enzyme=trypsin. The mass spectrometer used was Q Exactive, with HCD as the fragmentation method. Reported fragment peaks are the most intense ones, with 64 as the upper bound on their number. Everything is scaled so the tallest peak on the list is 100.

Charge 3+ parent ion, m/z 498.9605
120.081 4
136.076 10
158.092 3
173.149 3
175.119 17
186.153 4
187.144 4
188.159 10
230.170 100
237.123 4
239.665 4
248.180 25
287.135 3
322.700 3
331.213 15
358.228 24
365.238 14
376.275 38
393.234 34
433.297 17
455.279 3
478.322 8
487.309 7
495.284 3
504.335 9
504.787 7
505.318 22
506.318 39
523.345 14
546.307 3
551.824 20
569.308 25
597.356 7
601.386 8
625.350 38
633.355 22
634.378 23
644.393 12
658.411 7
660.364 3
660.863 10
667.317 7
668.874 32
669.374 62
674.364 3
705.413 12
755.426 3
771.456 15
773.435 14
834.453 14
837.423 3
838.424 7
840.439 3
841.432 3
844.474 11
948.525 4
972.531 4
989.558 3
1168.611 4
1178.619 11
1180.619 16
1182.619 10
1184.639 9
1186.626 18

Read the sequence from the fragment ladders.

The precursor, m/z 498.9605 with charge state 3+, has neutral mass 1493.860 Da.

y ions: C-terminus first, starting mass water plus a proton (19.018):
y1 376.275: +357.257 = K(+229.16)
y2 505.318: +129.043 = E
y 989.558: +484.240 = an unresolved gap
The whole peptide (MH+) lies 505.31 above the last y ion, matching possibly L/I + Y, after taking off the terminal +229.16

b series, N-terminal residue first, counted from a proton (1.007):
b1 393.234: +392.227 = Y with the terminal +229.16
b2 506.318: +113.084 = L/I
b3 634.378: +128.060 = Q
b4 705.413: +71.035 = A
b5 834.453: +129.040 = E
From the end of the b ladder to the whole peptide (MH+, less water): 642.40 = an unresolved gap

Across the two ladders, b 834.453 to the complement of y 505.318: 156.10 = R

Matched peptide: [TMT6plex]-YIQAEREK[TMT6plex]. Calculated mass: 1493.861 Da. The ladders do not distinguish L from I.

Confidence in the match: 99%
Fragment assignments: Imm-Y = 136.076, cleaved tag = 230.170, y3-17^2 = 322.700, y3^2 = 331.213, a1 = 365.238, y1 = 376.275, b1 = 393.234, a2 = 478.322, y2-18 = 487.309, y6^2 = 495.284, y2 = 505.318, b2 = 506.318, y7^2 = 551.824, b3 = 634.378, y3-17 = 644.393, b4 = 705.413, y4-17 = 773.435, b5 = 834.453, y5-17 = 844.474, y6 = 989.558